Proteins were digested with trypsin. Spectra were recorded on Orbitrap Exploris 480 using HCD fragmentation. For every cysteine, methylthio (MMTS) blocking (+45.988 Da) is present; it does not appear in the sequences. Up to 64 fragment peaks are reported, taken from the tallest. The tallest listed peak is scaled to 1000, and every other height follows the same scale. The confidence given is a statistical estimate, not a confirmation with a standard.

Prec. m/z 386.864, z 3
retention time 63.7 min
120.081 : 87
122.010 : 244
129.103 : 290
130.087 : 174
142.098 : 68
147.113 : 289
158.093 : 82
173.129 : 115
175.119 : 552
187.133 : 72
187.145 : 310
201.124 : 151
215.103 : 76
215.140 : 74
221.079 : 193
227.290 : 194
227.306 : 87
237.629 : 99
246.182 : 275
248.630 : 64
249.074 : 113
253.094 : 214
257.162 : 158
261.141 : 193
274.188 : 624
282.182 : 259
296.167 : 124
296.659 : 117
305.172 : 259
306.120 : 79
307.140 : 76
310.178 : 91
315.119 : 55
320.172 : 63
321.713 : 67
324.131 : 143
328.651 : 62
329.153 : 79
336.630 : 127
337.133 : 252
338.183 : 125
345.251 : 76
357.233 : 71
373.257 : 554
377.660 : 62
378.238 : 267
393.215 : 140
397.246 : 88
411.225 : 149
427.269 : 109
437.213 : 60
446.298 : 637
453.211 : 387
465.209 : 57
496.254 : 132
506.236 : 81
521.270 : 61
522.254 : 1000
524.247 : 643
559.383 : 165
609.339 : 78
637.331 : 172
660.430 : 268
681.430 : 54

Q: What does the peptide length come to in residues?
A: Length: 10 residues.

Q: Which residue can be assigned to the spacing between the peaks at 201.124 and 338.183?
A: Delta = 137.059; match: histidine (H) (residue mass 137.059).

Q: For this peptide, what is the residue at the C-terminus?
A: Residue: arginine (R).

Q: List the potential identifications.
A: {"SLHDALCVVR": 0.99}

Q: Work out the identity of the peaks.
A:
- 522.254: y4
- 524.247: b5
- 274.188: y2
- 373.257: y3
- 175.119: y1
- 453.211: b4
- 637.331: b6
- 257.162: y2-NH3
- 201.124: b2
- 324.131: internal HDA
- 496.254: a5
- 338.183: b3
- 173.129: a2
- 158.093: y1-NH3
- 506.236: b5-H2O
- 609.339: a6
- 187.133: y3 2+
- 320.172: b3-H2O
- 437.213: internal LHDA

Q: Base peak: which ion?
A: m/z 522.254 represents y4, namely the last 4 residues (CVVR), charge 1+.

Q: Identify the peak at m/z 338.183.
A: m/z 338.183 is b3: the first 3 residues (SLH), charge 1+.